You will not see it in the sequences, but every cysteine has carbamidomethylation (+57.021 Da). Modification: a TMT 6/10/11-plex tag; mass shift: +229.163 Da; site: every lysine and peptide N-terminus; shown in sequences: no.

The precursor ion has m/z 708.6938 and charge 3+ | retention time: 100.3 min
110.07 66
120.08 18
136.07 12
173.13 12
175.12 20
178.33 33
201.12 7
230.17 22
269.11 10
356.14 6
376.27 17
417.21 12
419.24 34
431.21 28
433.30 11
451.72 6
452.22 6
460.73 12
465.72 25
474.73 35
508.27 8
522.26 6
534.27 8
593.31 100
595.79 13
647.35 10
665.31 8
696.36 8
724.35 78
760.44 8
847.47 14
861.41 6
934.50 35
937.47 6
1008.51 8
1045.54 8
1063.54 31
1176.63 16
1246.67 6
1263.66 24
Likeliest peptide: TFDMHSLESSLIDIMR - almost certain, 99%
PTMs: only the fixed ones
Formula: C89[13C]4H151N22[15N]O29S2
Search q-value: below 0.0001
Organism: Homo sapiens
Observed mass: 2123.060 Da
Stretches of unproven order: T1-D3, I14-M15
What each peak is: {"immonium H": 110.07, "immonium F": 120.08, "int. SL-CO": 173.13, "y1": 175.12, "int. SL": 201.12, "intact tag": 230.17, "int. MH": 269.11, "int. MHS": 356.14, "y3": 419.24, "b5++": 431.21, "b6-H2O++": 465.72, "b6++": 474.73, "b7-H2O++": 522.26, "y4": 534.27, "b3": 593.31, "b8++": 595.79, "y5": 647.35, "a4": 696.36, "b4": 724.35, "y6": 760.44, "y7": 847.47, "b5": 861.41, "y8": 934.50, "y9-H2O": 1045.54, "y9": 1063.54, "y10": 1176.63, "y11": 1263.66}

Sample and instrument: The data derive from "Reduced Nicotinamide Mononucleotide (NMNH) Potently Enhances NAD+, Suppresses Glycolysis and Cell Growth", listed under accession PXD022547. Sample origin: Homo sapiens. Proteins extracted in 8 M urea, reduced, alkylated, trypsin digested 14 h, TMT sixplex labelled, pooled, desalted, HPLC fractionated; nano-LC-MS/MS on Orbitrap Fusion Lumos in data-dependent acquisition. The sample: material: cultured cells. Enzyme: trypsin. Acquisition details: instrument Orbitrap Fusion Lumos, fragmentation HCD.